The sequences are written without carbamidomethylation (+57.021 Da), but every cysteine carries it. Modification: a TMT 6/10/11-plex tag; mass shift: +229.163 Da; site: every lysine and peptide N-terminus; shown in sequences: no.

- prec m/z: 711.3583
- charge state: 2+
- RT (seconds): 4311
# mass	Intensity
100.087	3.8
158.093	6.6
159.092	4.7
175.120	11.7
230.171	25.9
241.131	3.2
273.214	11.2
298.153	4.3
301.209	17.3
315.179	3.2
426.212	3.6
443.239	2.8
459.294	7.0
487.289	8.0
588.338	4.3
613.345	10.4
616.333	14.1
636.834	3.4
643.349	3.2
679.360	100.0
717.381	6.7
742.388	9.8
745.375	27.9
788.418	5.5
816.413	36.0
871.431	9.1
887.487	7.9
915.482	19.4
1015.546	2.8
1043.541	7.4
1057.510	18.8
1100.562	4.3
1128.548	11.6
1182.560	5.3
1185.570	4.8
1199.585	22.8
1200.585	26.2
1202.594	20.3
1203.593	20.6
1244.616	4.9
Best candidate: AWEEAVQGM(+15.99)R
Estimated confidence: confident, 99%
Elemental formula: C58[13C]4H97N16[15N]O19S; Monoisotopic mass: 1420.6972 Da; Error: +3.4 ppm; From protein: Radical SAM domain protein (Dhaf_3350, B8G2L8); Taxon: Desulfitobacterium hafniense; Measured neutral mass: 1420.702 Da; Residues the ladder does not order: none
Fragment ions: precursor-CH4SO++ at 679.360, b5 at 816.413, b4 at 745.375, tag ion at 230.171, b6 at 915.482, y9-CH4SO at 1057.510, b1 at 301.209, b3 at 616.333, y1 at 175.120, a1 at 273.214, y6-CH4SO at 613.345, y7-CH4SO at 742.388, y8-CH4SO at 871.431, b2 at 487.289, a6 at 887.487, b7 at 1043.541, a2 at 459.294, a4 at 717.381, y1-NH3 at 158.093, a5 at 788.418, imm W at 159.092, a3 at 588.338, b8 at 1100.562, y3-CH4SO at 315.179, a7 at 1015.546, y4-CH4SO at 443.239

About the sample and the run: Derived from Desulfitobacterium hafniense DCB-2. The proteins underwent trypsin digestion. Spectra were recorded on Orbitrap Fusion Lumos using HCD fragmentation.